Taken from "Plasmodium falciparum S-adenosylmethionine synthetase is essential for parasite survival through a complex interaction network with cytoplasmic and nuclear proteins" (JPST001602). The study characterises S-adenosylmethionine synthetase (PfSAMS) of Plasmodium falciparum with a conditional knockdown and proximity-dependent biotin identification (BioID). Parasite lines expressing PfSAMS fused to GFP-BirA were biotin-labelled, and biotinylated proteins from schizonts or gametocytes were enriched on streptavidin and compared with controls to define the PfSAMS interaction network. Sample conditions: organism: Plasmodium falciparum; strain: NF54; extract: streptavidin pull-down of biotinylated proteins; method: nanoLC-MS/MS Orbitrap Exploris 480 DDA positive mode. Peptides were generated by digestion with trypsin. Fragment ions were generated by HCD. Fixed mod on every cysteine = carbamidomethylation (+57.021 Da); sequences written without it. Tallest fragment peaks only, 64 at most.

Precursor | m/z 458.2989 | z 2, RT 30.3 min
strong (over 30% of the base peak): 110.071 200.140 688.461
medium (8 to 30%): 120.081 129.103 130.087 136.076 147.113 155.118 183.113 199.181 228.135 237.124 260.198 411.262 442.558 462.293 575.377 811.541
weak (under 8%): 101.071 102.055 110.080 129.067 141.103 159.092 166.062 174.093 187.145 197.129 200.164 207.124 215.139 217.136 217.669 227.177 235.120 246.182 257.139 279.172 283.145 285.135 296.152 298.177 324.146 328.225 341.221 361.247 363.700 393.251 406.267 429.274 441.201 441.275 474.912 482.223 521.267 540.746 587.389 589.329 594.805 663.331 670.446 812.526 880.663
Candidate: NILLTTIK (0.99)
Modified residues: none; Mass error: +3.5 ppm; Share of listed intensity explained: 51%; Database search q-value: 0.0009; Precursor neutral mass: 914.583 Da; Order taken from the database: N1-I2
Ions assigned: 129.103 = y1-H2O | 130.087 = y1-NH3 | 147.113 = y1 | 187.145 = int. LT-CO | 197.129 = int. LT-H2O | 199.181 = int. IL-CO | 200.140 = a2 | 215.139 = int. LT | 227.177 = int. IL | 228.135 = b2 | 260.198 = y2 | 328.225 = int. LLT | 341.221 = b3 | 361.247 = y3 | 429.274 = int. LLTT | 462.293 = y4 | 575.377 = y5 | 670.446 = y6-H2O | 688.461 = y6